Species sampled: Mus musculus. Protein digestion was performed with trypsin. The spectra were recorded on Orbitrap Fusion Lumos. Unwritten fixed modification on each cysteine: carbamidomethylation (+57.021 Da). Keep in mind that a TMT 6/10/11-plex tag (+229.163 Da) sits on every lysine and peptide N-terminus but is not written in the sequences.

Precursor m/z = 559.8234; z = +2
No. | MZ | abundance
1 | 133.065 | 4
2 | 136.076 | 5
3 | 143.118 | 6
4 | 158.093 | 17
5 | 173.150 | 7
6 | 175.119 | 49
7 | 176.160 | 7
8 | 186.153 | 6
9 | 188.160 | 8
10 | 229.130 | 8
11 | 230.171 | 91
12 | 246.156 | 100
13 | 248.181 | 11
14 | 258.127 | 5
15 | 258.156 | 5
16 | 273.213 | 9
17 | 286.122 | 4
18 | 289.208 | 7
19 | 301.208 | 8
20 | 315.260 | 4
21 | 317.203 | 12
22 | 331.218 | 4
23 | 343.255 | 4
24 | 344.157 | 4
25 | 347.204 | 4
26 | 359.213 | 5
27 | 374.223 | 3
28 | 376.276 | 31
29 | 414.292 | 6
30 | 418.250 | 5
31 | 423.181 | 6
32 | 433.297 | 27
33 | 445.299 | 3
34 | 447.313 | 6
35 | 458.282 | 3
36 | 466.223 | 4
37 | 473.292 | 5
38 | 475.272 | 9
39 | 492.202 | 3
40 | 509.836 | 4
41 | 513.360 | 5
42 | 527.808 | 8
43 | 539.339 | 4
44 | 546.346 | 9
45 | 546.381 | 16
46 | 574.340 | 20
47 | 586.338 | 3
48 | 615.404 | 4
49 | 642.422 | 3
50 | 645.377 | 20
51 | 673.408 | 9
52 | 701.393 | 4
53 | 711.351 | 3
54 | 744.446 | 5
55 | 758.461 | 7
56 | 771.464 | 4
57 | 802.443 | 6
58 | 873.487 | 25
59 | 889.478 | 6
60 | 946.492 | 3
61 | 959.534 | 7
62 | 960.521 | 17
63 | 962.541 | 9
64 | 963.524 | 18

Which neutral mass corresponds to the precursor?
The value is 1117.632 Da, the product of (m/z − 1.00728) and 2.

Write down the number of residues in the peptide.
9 amino acid residues.

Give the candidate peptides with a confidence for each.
{"STGVALDAR": 0.99}

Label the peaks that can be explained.
246.16 [y2], 230.17 [tag ion], 175.12 [y1], 873.49 [b7], 645.38 [b5], 574.34 [b4], 158.09 [y1-NH3], 317.20 [b1], 475.27 [b3], 546.35 [a4], 229.13 [y2-NH3], 289.21 [a1], 758.46 [b6], 802.44 [y8], 418.25 [b2], 701.39 [y7], 344.16 [y3-NH3]

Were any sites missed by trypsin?
Missed sites: 0.

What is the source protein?
Golgi-specific brefeldin A-resistance guanine nucleotide exchange factor 1 (Gbf1, Q6DFZ1), residues 634 to 642.